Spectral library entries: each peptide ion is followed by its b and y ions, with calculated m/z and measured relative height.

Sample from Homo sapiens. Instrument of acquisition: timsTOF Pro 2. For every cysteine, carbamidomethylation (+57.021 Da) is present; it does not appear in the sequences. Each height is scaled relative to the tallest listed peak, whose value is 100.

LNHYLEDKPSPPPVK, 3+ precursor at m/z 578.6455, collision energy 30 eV
[361.216,35] y7²⁺
[365.193,40] b3
[425.263,33] y8²⁺
[537.340,50] y5
[599.299,82] b10²⁺
[603.840,31] y11²⁺
[624.372,78] y6
[641.341,43] b5
[685.372,34] y12²⁺
[721.424,100] y7
[770.383,41] b6
[885.410,29] b7
[964.546,27] y9
[1013.505,9] b8

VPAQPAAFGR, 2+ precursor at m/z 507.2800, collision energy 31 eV
[268.166,14] b3
[396.224,40] b4
[618.336,36] y6
[746.394,68] y7
[817.432,100] y8

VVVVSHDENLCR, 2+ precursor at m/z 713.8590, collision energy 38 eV
[199.144,30] b2
[298.213,51] b3
[335.150,17] y2
[397.281,49] b4
[562.277,63] y4
[621.372,26] b6
[691.319,28] y5
[736.399,47] b7
[806.346,100] y6
[865.441,37] b8
[943.405,57] y7
[979.484,25] b9
[1030.437,92] y8
[1129.505,34] y9
[1228.574,33] y10

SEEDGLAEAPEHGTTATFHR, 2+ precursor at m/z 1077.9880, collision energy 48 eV
[560.294,72] y4
[702.294,100] b7
[732.379,50] y6
[831.337,65] b8
[833.426,61] y7
[890.448,59] y8
[1027.507,39] y9
[1156.549,31] y10
[1253.602,69] y11
[1324.639,76] y12

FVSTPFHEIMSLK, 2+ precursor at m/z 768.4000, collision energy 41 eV
[247.144,62] b2
[334.176,73] b3
[347.229,87] y3
[478.269,100] y4
[591.353,42] y5
[720.396,89] y6
[857.455,68] y7
[1004.523,65] y8
[1058.531,50] b9
[1101.576,90] y9
[1189.571,49] b10
[1289.656,39] y11

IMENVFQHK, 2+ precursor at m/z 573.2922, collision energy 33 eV
[284.172,71] y2
[412.230,38] y3
[559.299,100] y4
[587.286,47] b5
[658.367,97] y5
[772.410,48] y6
[901.453,46] y7
[999.472,57] b8
[1032.493,34] y8

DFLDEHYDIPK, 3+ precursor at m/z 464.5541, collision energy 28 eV
[263.103,4] b2
[386.703,61] y6²⁺
[472.277,56] y4
[491.214,93] b4
[508.738,63] y8²⁺
[565.280,100] y9²⁺
[635.340,23] y5
[772.399,28] y6
[901.441,51] y7
[920.378,30] b7

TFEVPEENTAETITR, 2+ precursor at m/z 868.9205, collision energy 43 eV
[378.166,100] b3
[389.251,67] y3
[477.234,87] b4
[690.378,24] y6
[905.469,69] y8
[1034.511,25] y9
[1163.554,53] y10
[1260.607,42] y11

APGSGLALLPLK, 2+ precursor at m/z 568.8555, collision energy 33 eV
[260.197,20] y2
[313.151,14] b4
[357.250,100] y3
[370.172,20] b5
[470.334,35] y4
[483.256,15] b6
[554.293,19] b7
[583.418,24] y5
[654.455,46] y6
[667.377,23] b8
[767.539,20] y7
[780.461,33] b9
[824.560,21] y8
[877.514,6] b10
[911.592,19] y9
[968.614,86] y10
[990.598,5] b11
[1065.667,10] y11